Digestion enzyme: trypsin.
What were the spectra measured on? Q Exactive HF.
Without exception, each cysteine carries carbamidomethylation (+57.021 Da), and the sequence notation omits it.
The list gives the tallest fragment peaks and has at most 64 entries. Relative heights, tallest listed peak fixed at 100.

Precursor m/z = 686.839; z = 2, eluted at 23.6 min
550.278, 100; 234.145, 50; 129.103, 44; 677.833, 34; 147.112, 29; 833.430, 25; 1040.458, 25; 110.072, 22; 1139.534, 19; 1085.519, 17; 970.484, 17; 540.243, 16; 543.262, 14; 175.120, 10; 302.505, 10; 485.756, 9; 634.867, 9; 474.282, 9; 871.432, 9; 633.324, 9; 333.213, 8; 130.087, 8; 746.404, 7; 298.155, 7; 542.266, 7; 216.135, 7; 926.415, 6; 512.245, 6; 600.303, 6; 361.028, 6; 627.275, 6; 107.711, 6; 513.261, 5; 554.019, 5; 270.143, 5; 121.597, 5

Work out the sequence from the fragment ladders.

With m/z 686.839 and charge 2+, the precursor has a neutral mass of 1371.663 Da.

Start at 19.018 (water plus a proton) and follow the y series from the C-terminus:
y1 147.112: +128.094 = K
y2 234.145: +87.033 = S
y3 333.213: +99.068 = V
y ion 633.324: +300.111 = possibly H + Y, or N + W
y ion 746.404: +113.080 = L/I
y ion 833.430: +87.026 = S
y ion 970.484: +137.054 = H
y ion 1085.519: +115.035 = D
What is left from the last y ion to MH+: 287.15 = possibly M + R

b series, read from the N-terminus, starting from a proton (1.007):
b ion 540.243: +539.236 = unidentified residues
b ion 627.275: +87.032 = S
b ion 926.415: +299.140 = unidentified residues
b ion 1040.458: +114.043 = N
b ion 1139.534: +99.076 = V
Taking water and the last b ion from MH+ leaves 215.13 = possibly K + S

Joining the ladders at b 926.415 and y 633.324: 186.06 = possibly W, or A + D, or E + G

The steps fix <287.15>DHSL<186.06>NVSK, where a mass stands for residues that they leave open. Mass does not tell L from I, so L stands for either.

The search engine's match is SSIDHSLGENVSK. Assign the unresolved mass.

287.15: SSI, 287.148 by calculation
186.06: GE, 186.064 by calculation
Calculated mass 1371.663 Da; observed 1371.663 Da.

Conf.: very strong
Explained peaks: 234.15 (y2), 129.10 (y1-H2O), 677.83 (p-H2O++), 147.11 (y1), 833.43 (y8), 1040.46 (b10), 110.07 (immonium H), 1139.53 (b11), 1085.52 (y10), 970.48 (y9), 540.24 (b5), 543.26 (y10++), 485.76 (y9++), 633.32 (y6), 333.21 (y3), 130.09 (y1-NH3), 746.40 (y7), 216.14 (y2-H2O), 926.42 (b9), 512.25 (a5), 627.28 (b6), 270.14 (b3-H2O)